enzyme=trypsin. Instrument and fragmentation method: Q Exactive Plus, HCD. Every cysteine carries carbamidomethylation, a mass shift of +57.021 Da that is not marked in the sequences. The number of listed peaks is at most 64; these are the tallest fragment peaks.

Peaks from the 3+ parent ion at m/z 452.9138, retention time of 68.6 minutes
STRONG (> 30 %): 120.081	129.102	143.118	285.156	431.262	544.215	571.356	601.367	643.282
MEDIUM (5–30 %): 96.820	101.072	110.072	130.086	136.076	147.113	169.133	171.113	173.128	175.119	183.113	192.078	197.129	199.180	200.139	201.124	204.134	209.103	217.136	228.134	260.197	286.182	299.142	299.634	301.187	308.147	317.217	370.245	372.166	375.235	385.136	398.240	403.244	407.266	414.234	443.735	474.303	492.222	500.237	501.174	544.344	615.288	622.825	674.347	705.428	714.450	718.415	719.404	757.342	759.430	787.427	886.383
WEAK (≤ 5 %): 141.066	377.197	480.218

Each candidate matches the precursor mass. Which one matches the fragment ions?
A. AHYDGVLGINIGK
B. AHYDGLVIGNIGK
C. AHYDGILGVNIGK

Answer: A
In terms of matched b and y ions, the counts are 13 for A, 10 for B and 8 for C.

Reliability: almost certain
Labelled peaks: H immonium at 110.07, y1-H2O at 129.10, y1-NH3 at 130.09, Y immonium at 136.08, y1 at 147.11, y2 at 204.13, b2 at 209.10, GIN internal at 285.16, y6(2+) at 301.19, y3 at 317.22, b3 at 372.17, LGIN internal at 398.24, y8(2+) at 407.27, y4-NH3 at 414.23, y4 at 431.26, b5 at 544.22, y5 at 544.34, y6 at 601.37, a6 at 615.29, b6 at 643.28, y7 at 714.45